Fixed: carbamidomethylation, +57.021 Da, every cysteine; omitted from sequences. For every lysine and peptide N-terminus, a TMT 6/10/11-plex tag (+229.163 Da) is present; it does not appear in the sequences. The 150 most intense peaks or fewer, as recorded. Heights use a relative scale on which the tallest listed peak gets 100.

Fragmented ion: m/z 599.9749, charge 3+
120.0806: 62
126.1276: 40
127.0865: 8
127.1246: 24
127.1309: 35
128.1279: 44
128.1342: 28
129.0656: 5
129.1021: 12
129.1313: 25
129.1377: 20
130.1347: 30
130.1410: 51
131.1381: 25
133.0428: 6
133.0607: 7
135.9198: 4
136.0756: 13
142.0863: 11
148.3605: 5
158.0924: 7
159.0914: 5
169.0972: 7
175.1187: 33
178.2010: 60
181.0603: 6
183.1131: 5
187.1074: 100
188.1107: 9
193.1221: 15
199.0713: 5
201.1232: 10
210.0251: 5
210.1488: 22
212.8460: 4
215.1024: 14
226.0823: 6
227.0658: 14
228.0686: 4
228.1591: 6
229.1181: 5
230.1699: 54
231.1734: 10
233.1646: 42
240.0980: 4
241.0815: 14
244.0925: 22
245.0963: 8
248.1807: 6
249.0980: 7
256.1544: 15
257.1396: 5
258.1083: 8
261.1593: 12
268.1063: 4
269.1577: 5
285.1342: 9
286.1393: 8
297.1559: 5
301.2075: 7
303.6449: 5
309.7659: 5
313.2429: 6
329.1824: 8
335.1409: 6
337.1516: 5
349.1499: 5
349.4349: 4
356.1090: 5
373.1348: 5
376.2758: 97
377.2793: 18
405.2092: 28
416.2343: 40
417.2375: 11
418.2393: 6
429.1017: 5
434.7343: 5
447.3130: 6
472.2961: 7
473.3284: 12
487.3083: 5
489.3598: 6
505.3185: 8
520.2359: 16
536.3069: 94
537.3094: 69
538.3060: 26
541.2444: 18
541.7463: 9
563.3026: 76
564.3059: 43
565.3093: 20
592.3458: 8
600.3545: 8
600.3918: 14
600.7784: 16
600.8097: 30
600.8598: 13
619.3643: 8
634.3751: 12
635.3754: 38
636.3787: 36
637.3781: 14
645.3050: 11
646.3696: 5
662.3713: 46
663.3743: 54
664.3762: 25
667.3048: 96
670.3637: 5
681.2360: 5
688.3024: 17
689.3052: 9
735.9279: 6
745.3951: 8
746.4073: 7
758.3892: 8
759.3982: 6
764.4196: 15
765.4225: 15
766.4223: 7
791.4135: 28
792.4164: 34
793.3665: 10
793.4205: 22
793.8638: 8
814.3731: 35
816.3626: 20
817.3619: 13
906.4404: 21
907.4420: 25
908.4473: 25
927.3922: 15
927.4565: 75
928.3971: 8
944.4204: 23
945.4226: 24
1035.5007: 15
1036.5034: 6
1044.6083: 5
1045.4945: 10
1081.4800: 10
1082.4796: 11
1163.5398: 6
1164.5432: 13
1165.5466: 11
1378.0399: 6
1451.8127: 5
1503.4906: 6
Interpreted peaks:
| m/z | ion |
|---|---|
| 376.28 | y1 |
| 536.31 | y2 |
| 635.38 | y3 |
| 764.42 | y4 |
| 301.21 | b1 |
| 416.23 | b2 |
| 563.30 | b3 |
| 662.37 | b4 |
| 791.41 | b5 |
| 906.44 | b6 |
| 1163.54 | b8 |
| 746.41 | y4-H2O |
| 634.38 | a4 |
| 373.13 | internal-EDQ |
| 120.08 | Imm-F |
| 133.04 | Imm-C(cam) |
| 230.17 | intact tag |
| 126.13 | reporter |
| 127.12 | reporter |
| 127.13 | reporter |
| 128.13 | reporter |
| 128.13 | reporter |
| 129.13 | reporter |
| 129.14 | reporter |
| 130.13 | reporter |
| 130.14 | reporter |
| 131.14 | reporter |
| 231.17 | intact tag isotope |
| 377.28 | y1 isotope |
| 417.24 | b2 isotope |
| 418.24 | b2 2nd isotope |
| 537.31 | y2 isotope |
| 564.31 | b3 isotope |
| 565.31 | b3 2nd isotope |
Peptide matches:
#1 ADFVEDQEVCK: confident
Modified residues: only the fixed ones | Molecular formula: C72[13C]8H126N16[15N]2O26S | Monoisotopic mass: 1796.9020 Da | Mass error: +0.5 ppm | Bonds covered: 10 of 10 | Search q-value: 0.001 | Taxon: Mus musculus

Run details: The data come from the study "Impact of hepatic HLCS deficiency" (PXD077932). Sample source (organism): Mus musculus. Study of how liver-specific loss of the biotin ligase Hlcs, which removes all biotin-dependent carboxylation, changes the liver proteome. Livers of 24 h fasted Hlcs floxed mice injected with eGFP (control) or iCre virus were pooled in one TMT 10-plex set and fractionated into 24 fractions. Sample conditions: run type: fraction series; material: liver; genotype: Hlcs floxed; time: 24 h fasted; tmt mix: eGFP-injected control and iCre-injected Hlcs liver knockout; fraction: 20. Enzymatic digestion was performed using trypsin. Data were collected with HCD fragmentation on Orbitrap Fusion Lumos.